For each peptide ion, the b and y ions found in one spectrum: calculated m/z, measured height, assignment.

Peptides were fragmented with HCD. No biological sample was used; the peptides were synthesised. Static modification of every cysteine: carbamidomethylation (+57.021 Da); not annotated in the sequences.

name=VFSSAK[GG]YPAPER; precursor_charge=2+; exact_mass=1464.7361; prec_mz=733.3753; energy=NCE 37
moz 175.119 rel 190 assignment y1
moz 247.144 rel 180 assignment b2
moz 334.176 rel 30 assignment b3
moz 401.214 rel 260 assignment y3
moz 472.251 rel 90 assignment y4
moz 569.304 rel 999 assignment y5
moz 732.367 rel 619 assignment y6
moz 734.383 rel 30 assignment b6
moz 974.505 rel 300 assignment y7
moz 1045.542 rel 200 assignment y8
moz 1065.536 rel 20 assignment b9
moz 1132.575 rel 270 assignment y9
moz 1219.607 rel 509 assignment y10
moz 1366.675 rel 50 assignment y11

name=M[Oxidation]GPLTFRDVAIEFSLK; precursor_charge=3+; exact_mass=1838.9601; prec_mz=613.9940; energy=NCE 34
moz 147.113 rel 649 assignment y1
moz 205.064 rel 400 assignment b2
moz 260.197 rel 380 assignment y2
moz 302.117 rel 120 assignment b3
moz 347.229 rel 330 assignment y3
moz 467.726 rel 60 assignment b8^2
moz 494.297 rel 440 assignment y4
moz 517.260 rel 50 assignment b9^2
moz 552.779 rel 70 assignment b10^2
moz 589.332 rel 70 assignment y10^2
moz 609.321 rel 20 assignment b11^2
moz 623.340 rel 380 assignment y5
moz 662.867 rel 300 assignment y11^2
moz 713.390 rel 999 assignment y12^2
moz 736.424 rel 240 assignment y6
moz 769.932 rel 509 assignment y13^2
moz 807.461 rel 270 assignment y7
moz 818.459 rel 929 assignment y14^2
moz 846.970 rel 659 assignment y15^2
moz 906.529 rel 70 assignment y8
moz 934.445 rel 40 assignment b8
moz 1021.556 rel 70 assignment y9
moz 1104.551 rel 90 assignment b10
moz 1217.635 rel 30 assignment b11

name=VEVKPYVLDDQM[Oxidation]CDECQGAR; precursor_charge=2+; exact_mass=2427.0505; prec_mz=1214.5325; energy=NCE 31
moz 175.119 rel 90 assignment y1
moz 229.118 rel 999 assignment b2
moz 303.178 rel 100 assignment y3
moz 328.187 rel 290 assignment b3
moz 431.236 rel 50 assignment y4
moz 456.282 rel 90 assignment b4
moz 553.334 rel 80 assignment b5
moz 591.267 rel 140 assignment y5
moz 716.398 rel 110 assignment b6
moz 720.309 rel 330 assignment y6
moz 815.466 rel 120 assignment b7
moz 835.336 rel 30 assignment y7
moz 928.550 rel 50 assignment b8
moz 986.895 rel 190 assignment y16^2
moz 995.367 rel 90 assignment y8
moz 1043.577 rel 80 assignment b9
moz 1050.943 rel 120 assignment y17^2
moz 1100.477 rel 70 assignment y18^2
moz 1142.402 rel 70 assignment y9
moz 1158.604 rel 70 assignment b10
moz 1270.461 rel 110 assignment y10
moz 1385.488 rel 150 assignment y11
moz 1500.515 rel 150 assignment y12
moz 1613.599 rel 180 assignment y13
moz 1712.667 rel 70 assignment y14
moz 1972.783 rel 240 assignment y16

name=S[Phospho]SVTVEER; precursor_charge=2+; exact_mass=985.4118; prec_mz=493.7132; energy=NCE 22
moz 175.119 rel 40 assignment y1
moz 255.038 rel 40 assignment b2
moz 304.162 rel 60 assignment y2
moz 317.164 rel 20 assignment y5^2
moz 354.106 rel 170 assignment b3
moz 366.698 rel 70 assignment y6^2
moz 433.204 rel 250 assignment y3
moz 455.154 rel 30 assignment b4
moz 532.273 rel 240 assignment y4
moz 633.320 rel 999 assignment y5
moz 732.389 rel 110 assignment y6
moz 819.421 rel 20 assignment y7

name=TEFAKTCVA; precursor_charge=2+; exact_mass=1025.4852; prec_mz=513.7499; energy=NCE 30
moz 189.123 rel 60 assignment y2
moz 231.098 rel 999 assignment b2
moz 349.154 rel 20 assignment y3
moz 378.166 rel 80 assignment b3
moz 398.705 rel 20 assignment y7^2
moz 419.692 rel 60 assignment b7^2
moz 449.203 rel 40 assignment b4
moz 450.202 rel 50 assignment y4
moz 577.298 rel 30 assignment b5
moz 578.297 rel 170 assignment y5
moz 649.334 rel 280 assignment y6
moz 678.346 rel 90 assignment b6
moz 796.402 rel 879 assignment y7
moz 838.376 rel 140 assignment b7
moz 925.445 rel 20 assignment y8
moz 937.445 rel 20 assignment b8